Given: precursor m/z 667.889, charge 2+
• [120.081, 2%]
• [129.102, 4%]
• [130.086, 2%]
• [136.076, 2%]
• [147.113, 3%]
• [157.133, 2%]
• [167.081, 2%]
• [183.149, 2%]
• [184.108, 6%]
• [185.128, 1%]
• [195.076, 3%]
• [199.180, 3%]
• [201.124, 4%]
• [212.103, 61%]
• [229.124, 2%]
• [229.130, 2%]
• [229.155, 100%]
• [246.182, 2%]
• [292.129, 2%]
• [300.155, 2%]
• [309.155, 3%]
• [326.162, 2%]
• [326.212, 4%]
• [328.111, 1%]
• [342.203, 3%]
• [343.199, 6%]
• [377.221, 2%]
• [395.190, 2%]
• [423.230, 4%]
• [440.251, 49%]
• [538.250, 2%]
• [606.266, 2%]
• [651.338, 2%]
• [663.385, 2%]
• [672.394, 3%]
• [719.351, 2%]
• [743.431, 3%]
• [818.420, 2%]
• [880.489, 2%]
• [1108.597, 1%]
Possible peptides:
  LIDLHAPTEVVK	99%
Monoisotopic mass: 1333.7606 Da
Explained intensity: 42%
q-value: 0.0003
Precursor neutral mass: 1333.763 Da
Stretches of unproven order: P7-V10
Peak identities: 129.102 y1-H2O, 130.086 y1-NH3, 147.113 y1, 199.180 a2, 229.155 y2-NH3, 246.182 y2, 342.203 b3, 663.385 b6, 672.394 y6, 743.431 y7, 880.489 y8, 1108.597 y10

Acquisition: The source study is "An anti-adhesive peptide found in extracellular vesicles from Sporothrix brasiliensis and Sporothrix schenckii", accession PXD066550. Sample from Sporothrix sp. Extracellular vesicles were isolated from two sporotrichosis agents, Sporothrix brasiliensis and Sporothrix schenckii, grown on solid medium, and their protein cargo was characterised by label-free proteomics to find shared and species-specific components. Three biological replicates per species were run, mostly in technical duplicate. Proteins were digested with trypsin. For these measurements the instrument was Orbitrap Exploris 480 and fragmentation was done by HCD.